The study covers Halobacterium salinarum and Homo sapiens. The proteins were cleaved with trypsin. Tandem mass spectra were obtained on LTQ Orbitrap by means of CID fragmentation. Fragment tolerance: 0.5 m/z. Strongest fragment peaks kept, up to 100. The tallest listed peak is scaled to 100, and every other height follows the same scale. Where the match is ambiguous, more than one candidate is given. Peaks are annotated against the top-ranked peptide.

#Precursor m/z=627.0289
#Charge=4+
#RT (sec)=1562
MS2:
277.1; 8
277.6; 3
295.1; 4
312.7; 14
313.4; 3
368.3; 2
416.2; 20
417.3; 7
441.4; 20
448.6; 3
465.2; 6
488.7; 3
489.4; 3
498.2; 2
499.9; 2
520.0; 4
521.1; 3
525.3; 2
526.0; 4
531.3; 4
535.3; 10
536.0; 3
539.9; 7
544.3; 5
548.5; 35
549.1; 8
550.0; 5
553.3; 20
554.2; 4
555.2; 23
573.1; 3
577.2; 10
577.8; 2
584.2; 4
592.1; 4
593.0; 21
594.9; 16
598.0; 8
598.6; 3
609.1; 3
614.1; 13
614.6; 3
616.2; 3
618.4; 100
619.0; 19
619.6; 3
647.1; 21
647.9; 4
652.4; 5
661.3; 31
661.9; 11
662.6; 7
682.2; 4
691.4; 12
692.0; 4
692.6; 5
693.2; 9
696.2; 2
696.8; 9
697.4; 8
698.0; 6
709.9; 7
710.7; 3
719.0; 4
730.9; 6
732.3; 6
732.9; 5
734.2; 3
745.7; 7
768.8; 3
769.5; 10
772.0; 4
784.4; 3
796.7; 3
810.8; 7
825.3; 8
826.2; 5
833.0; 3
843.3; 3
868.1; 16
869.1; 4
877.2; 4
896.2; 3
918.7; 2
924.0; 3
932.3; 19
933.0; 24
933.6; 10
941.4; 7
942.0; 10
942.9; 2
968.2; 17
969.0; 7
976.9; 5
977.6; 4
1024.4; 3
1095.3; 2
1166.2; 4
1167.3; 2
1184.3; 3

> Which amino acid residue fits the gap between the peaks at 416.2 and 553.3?
It works out to 137.1, which fits histidine (H) (residue mass 137.1).

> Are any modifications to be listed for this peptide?
No, none.

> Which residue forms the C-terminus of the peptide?
Arginine (R).

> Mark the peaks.
y4: 416.2
y5: 553.3
y6++: 312.7
y13++: 696.8
y16+++: 555.2
y18+++: 647.1
b7: 843.3
b7-H2O: 825.3
b10-H2O++: 548.5
b16-H2O++: 868.1
b17-H2O++: 932.3
b18-H2O++: 968.2
b12+++ or y12+++: 441.4
y5-H2O or y10++: 535.3
y11++ or b11++: 593.0
y12++ or b12++: 661.3
y4 isotope: 417.3
y5 isotope: 554.2
b7-H2O isotope: 826.2

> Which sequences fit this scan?
EADNHFEAQAAHDAMNEAHGALR
Reliability: 99%

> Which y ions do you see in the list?
y4, y5, y6, y13, y16 and y18.

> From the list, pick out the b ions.
b7.

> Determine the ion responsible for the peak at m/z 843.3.
Ion b7 is the peak at m/z 843.3: the first 7 residues (EADNHFE), charge 1+.

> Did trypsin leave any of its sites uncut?
No missed sites.